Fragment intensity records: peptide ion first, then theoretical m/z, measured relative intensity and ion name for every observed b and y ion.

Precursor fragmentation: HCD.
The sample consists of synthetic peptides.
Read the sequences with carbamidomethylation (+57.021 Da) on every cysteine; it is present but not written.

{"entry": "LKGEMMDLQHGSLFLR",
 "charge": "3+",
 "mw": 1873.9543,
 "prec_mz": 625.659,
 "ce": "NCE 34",
 "mass": [1316.678,1185.637,1070.611,1046.501,957.526,881.442,829.468,817.395,805.358,788.884,724.363,720.852,692.409,658.843,635.388,593.322,548.355,535.809,479.267,435.271,428.250,415.238,299.208,288.203,242.186,175.119],
 "int": [0.12,0.31,0.20,0.03,0.21,0.15,0.95,0.88,0.17,0.09,0.31,0.48,1.00,0.18,0.21,0.16,0.08,0.14,0.04,0.08,0.03,0.39,0.03,0.15,0.17,0.51],
 "annotation": ["y11","y10","y9","b9","y8","y15^2","y7","y14^2","b7","y13^2","y12^2","b13^2","y6","y11^2","y5","y10^2","y4","y9^2","y8^2","y3","b4","y7^2","b3","y2","b2","y1"]}

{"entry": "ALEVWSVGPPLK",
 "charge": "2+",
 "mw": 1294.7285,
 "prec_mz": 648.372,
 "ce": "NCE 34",
 "mass": [1111.615,982.572,883.504,697.424,610.392,511.324,454.302,413.239,357.250,314.171,260.197,185.128,147.113],
 "int": [0.34,0.45,0.93,0.68,0.29,0.90,0.84,0.08,0.16,0.71,0.10,1.00,0.20],
 "annotation": ["y10","y9","y8","y7","y6","y5","y4","b4","y3","b3","y2","b2","y1"]}

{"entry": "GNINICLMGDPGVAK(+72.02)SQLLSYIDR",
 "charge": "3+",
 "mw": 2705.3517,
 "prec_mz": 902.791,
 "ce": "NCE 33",
 "mass": [1618.880,1521.827,1365.737,1294.700,1242.561,1185.539,1098.045,1094.584,1007.552,973.459,879.493,809.944,766.409,653.325,566.293,512.283,403.230,399.199,290.146,285.156,175.119,172.072],
 "int": [0.11,0.05,0.54,0.35,0.06,0.03,0.04,1.00,0.34,0.11,0.46,0.20,0.80,0.77,0.25,0.28,0.19,0.18,0.16,0.19,0.63,0.21],
 "annotation": ["y14","y13","y11","y10","b12","b11","y19^2","y9","y8","b9","y7","y14^2","y6","y5","y4","b5","y3","b4","y2","b3","y1","b2"]}

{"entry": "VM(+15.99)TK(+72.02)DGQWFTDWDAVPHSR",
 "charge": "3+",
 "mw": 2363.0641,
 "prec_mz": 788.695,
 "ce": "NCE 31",
 "mass": [1644.755,1397.604,1330.617,1183.549,1082.501,1059.487,1034.461,1008.964,967.474,848.382,781.395,720.323,666.368,663.302,595.331,591.268,548.275,517.734,496.263,484.241,399.210,348.159,332.155,262.151,248.635,247.111,200.109,175.119],
 "int": [0.01,0.01,0.05,0.28,0.14,0.04,0.07,0.03,0.26,0.09,0.11,0.03,0.34,0.02,0.15,0.03,0.02,0.07,1.00,0.07,0.07,0.10,0.02,0.09,0.19,0.13,0.02,0.17],
 "annotation": ["y13","b11","y11","y10","y9","y17^2","b8","y16^2","y8","b7","y7","b6","y6","b5","y5","b9^2","b4","b8^2","y4","y8^2","y3","b3","b5^2","y2","y4^2","b2","y3^2","y1"]}

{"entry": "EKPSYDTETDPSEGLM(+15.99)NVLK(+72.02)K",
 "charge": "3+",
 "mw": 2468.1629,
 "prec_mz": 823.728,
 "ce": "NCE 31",
 "mass": [1479.612,1418.720,1303.693,1206.640,1166.485,1119.608,1051.458,1014.478,1005.436,990.565,950.410,933.544,932.946,821.368,820.460,768.820,760.387,720.320,675.788,673.424,652.350,632.272,605.293,583.746,560.308,559.381,460.313,442.230,411.187,410.733,355.198,347.229,258.145,147.113],
 "int": [0.01,0.02,0.12,0.07,0.29,0.09,0.10,0.06,0.02,0.23,0.06,0.04,0.04,0.08,0.17,0.09,0.01,0.04,0.03,0.27,0.50,0.02,0.11,0.01,0.03,0.18,0.33,0.09,0.01,0.05,0.08,0.60,0.14,1.00],
 "annotation": ["b13","y12","y11","y10","b10","y9","b9","y17^2","b18^2","y8","b8","y7","y16^2","b7","y6","b14^2","y13^2","b6","b12^2","y5","y11^2","b11^2","b5","b10^2","y9^2","y4","y3","b4","b7^2","y6^2","b3","y2","b2","y1"]}

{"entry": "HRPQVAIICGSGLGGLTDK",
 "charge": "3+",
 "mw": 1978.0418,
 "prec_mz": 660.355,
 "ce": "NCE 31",
 "mass": [1389.742,1361.709,1290.672,1219.636,1177.588,1132.604,1075.583,1064.504,921.499,916.975,915.552,904.473,847.452,843.448,808.938,802.468,760.420,752.396,723.885,703.398,695.375,689.384,645.840,638.833,618.347,610.322,590.314,589.298,566.806,538.295,533.293,532.756,519.279,476.271,458.280,452.740,401.738,380.714,363.187,352.203,345.196,309.677,294.167,267.150,262.140,260.143,147.113],
 "int": [0.01,0.01,0.04,0.01,0.17,0.01,0.01,0.44,0.02,0.01,0.23,0.45,0.17,0.02,0.01,0.59,0.22,0.02,0.01,0.12,0.01,0.46,0.01,0.03,0.10,0.03,0.32,0.02,0.02,0.11,0.11,0.08,0.05,0.02,0.15,0.01,0.69,0.01,0.12,0.01,1.00,0.15,0.11,0.01,0.07,0.03,0.11],
 "annotation": ["b13","y14","y13","b11","y12","b10","b9","y11","y18^2","b18^2","b8","y10","y9","y17^2","b16^2","b7","y8","b15^2","b14^2","y7","b13^2","b6","y13^2","b12^2","b5","b11^2","y6","y12^2","b10^2","b9^2","y5","y11^2","b4","y4","b8^2","y10^2","b7^2","y8^2","y3","y7^2","b6^2","b5^2","b2","y5^2","y2","b4^2","y1"]}

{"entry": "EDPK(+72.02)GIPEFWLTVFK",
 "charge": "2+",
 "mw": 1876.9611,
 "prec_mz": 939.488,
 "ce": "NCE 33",
 "mass": [1633.899,1536.846,1336.730,1279.708,1166.625,1069.572,940.529,817.453,793.461,743.367,712.351,640.358,607.381,599.267,583.816,543.261,542.246,494.297,405.206,393.250,342.130,294.181,245.077,147.113],
 "int": [0.01,0.02,0.24,0.05,1.00,0.03,0.07,0.10,0.08,0.02,0.19,0.01,0.13,0.21,0.01,0.01,0.04,0.22,0.01,0.06,0.01,0.18,0.06,0.06],
 "annotation": ["y13","y12","y11","y10","y9","y8","y7","y13^2","y6","b12^2","b6","y10^2","y5","b5","y9^2","b9^2","b4","y4","b7^2","y3","b3","y2","b2","y1"]}